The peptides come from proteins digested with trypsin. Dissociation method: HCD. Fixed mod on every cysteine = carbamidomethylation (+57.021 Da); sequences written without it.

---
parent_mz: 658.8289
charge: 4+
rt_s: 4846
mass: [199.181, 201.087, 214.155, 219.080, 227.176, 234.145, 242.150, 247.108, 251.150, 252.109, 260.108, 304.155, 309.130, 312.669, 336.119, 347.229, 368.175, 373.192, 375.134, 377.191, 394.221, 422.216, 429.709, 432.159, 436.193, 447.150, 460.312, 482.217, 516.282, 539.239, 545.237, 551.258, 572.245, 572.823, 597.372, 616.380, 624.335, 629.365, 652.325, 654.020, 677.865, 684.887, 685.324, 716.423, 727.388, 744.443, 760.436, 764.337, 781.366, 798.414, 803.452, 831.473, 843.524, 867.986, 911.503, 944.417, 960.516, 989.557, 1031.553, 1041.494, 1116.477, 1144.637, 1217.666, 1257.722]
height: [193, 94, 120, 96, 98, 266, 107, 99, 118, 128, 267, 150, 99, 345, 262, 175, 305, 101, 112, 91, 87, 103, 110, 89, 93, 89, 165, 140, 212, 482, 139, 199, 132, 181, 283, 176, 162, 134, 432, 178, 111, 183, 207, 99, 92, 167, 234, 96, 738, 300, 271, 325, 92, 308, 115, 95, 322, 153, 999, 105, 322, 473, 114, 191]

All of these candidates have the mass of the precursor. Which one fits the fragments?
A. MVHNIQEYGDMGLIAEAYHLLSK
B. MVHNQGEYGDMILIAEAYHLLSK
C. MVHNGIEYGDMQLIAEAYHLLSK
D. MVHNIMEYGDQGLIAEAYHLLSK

The answer is C, MVHNGIEYGDMQLIAEAYHLLSK. Matched b and y ions per candidate: 15 for A, 15 for B, 19 for C and 15 for D.

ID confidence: 0.99
Peak identities:
* 199.18 = internal LI-CO
* 201.09 = internal AE
* 214.16 = internal QL-CO
* 227.18 = internal LI
* 234.15 = y2
* 242.15 = internal QL
* 251.15 = internal HL
* 252.11 = internal HN
* 260.11 = internal MQ
* 309.13 = internal HNG
* 336.12 = internal YGD
* 347.23 = y3
* 368.18 = b3
* 373.19 = internal MQL
* 375.13 = internal DMQ
* 422.22 = internal HNGI
* 460.31 = y4
* 482.22 = b4
* 516.28 = y9++
* 539.24 = b5
* 572.82 = y10++
* 597.37 = y5
* 629.37 = y11++
* 652.33 = b6
* 684.89 = y12-NH3++
* 760.44 = y6
* 764.34 = b7-NH3
* 781.37 = b7
* 831.47 = y7
* 960.52 = y8
* 1031.55 = y9
* 1116.48 = b10
* 1144.64 = y10
* 1257.72 = y11